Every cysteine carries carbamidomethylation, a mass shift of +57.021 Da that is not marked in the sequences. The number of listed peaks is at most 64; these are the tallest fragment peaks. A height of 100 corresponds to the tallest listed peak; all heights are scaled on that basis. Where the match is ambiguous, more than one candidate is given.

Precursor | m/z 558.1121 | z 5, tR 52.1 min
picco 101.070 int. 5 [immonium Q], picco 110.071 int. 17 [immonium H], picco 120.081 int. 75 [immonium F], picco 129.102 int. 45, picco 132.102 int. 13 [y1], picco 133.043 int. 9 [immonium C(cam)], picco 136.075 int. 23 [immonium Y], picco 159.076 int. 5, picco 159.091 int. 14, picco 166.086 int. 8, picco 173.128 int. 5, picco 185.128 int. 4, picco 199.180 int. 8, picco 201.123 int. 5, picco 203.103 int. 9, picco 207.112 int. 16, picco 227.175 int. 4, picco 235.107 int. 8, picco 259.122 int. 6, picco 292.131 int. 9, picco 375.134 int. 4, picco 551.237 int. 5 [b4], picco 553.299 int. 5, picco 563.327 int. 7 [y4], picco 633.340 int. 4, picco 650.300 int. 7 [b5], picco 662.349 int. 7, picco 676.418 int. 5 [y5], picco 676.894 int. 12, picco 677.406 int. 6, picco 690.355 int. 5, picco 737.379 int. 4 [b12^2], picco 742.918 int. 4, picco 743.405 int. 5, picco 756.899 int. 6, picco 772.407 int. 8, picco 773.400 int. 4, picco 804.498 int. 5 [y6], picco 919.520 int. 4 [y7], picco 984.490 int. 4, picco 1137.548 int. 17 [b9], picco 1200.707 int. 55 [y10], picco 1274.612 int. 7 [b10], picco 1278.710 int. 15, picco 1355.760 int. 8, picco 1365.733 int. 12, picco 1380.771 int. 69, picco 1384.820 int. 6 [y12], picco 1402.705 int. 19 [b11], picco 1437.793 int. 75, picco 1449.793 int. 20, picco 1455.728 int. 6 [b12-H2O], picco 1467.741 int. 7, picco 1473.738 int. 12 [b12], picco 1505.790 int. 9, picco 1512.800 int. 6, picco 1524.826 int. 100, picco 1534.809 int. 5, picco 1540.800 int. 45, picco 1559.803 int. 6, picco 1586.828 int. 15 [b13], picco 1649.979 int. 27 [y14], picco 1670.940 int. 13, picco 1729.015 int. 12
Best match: RACYVIKMDHKAIPALDKLQRFL (99%)
Modified residues: only the fixed ones
Monoisotopic mass: 2785.5248 Da
Matched intensity: 36%
Bonds covered: 12 of 22
Protein match: Gastrokine-2 (Gkn2, Q9CQS6)
Protein positions: 79-101
Species: Mus musculus
Order not fixed by the main ion series: R1-Y4, I6-D9, P14-L16, Q20-F22

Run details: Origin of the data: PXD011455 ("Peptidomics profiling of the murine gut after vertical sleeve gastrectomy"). This sample is of Mus musculus origin. Measurement was carried out with no protease digestion. Instrument for these spectra: Q Exactive.